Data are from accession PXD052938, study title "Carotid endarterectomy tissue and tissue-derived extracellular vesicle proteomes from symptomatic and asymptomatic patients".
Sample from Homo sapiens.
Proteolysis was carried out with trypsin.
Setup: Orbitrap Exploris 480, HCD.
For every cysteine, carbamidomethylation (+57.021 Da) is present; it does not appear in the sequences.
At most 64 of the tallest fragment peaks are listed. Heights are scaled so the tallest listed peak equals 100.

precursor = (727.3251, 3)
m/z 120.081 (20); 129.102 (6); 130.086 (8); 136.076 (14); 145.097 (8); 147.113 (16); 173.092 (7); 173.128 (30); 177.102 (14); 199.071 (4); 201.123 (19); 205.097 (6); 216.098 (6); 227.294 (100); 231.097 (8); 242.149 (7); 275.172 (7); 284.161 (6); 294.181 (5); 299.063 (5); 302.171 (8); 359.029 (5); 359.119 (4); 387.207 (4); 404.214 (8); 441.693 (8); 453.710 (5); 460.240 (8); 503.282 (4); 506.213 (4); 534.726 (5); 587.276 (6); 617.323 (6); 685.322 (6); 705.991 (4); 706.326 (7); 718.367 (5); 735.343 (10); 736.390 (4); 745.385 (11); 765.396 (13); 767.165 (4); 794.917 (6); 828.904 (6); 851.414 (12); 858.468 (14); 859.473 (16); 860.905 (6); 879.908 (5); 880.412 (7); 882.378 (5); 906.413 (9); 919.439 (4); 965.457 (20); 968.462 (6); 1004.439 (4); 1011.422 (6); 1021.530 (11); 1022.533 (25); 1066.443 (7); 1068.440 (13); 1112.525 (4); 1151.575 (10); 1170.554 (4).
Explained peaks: y1 147.11 | y2 294.18 | y6 736.39 | y7 851.41 | y8 965.46 | y9 1112.53 | y16^2 1004.44 | b2 173.09 | b6 735.34 | b7 882.38 | b7^2 441.69 | b8 1011.42 | b8^2 506.21 | b9 1068.44 | b9^2 534.73 | y1-H2O 129.10 | y1-NH3 130.09 | a2 145.10 | p-CH4SO^3 705.99 | int NDE 359.12 | immonium F 120.08 | immonium Y 136.08 | p-CH4SO^3+i 706.33
Peptide: TADRQYM(+15.99)EGFNDELEAFK
Posterior probability: 99%
Other candidates: none
Formula: C94H138N24O34S; Explained intensity: 31%; Taxon: Homo sapiens; Measured neutral mass: 2178.953 Da; Residues whose order the peaks leave open: T1-A2, D3-Y6, E13-A16
Probable second peptide in the scan: SLTEYLQNVEQK, 2+, precursor 726.37. Ions: b2 201.12 | y2 275.17 | b3 302.17 | y3 404.21 | y4 503.28 | y5 617.32 | y6 745.39 | y7 858.47 | y8 1021.53